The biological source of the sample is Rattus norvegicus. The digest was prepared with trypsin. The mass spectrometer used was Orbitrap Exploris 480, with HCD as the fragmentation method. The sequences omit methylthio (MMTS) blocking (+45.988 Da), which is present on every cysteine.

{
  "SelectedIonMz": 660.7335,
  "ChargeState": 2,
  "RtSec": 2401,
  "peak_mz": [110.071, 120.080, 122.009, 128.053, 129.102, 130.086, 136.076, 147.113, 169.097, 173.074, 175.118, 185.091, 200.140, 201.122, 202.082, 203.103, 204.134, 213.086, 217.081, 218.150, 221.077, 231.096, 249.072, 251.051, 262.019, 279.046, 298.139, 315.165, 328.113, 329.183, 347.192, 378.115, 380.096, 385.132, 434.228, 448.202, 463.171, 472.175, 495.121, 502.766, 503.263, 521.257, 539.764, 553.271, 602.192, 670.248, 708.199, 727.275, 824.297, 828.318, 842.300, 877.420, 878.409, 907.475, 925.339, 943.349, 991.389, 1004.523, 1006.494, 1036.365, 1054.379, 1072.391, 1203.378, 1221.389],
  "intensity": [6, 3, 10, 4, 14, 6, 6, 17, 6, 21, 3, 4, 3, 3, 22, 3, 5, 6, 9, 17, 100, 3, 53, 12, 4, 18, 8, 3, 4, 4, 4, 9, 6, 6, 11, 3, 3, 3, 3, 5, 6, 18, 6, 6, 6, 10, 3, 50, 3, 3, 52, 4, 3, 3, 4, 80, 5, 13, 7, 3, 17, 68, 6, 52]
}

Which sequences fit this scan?
VCETDGCSSEAK
How sure: 99%

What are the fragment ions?
147.11 y1; 218.15 y2; 347.19 y3; 434.23 y4; 521.26 y5; 670.25 y6; 727.28 y7; 842.30 y8; 943.35 y9; 472.18 y9++; 1072.39 y10; 1221.39 y11; 249.07 b2; 378.12 b3; 129.10 y1-H2O; 130.09 y1-NH3; 200.14 y2-H2O; 201.12 y2-NH3; 329.18 y3-H2O; 824.30 y8-H2O; 925.34 y9-H2O; 463.17 y9-H2O++; 1054.38 y10-H2O; 1203.38 y11-H2O; 602.19 y11-H2O++; 221.08 a2; 203.10 int ET-CO; 213.09 int ET-H2O; 217.08 int TD; 231.10 int ET; 251.05 int CE-CO; 279.05 int CE; 380.10 int CET; 495.12 int CETD

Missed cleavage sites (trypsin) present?
No.

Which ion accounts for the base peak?
At m/z 221.077 the ion is a2, which denotes the first 2 residues (VC), charge 1+, minus CO.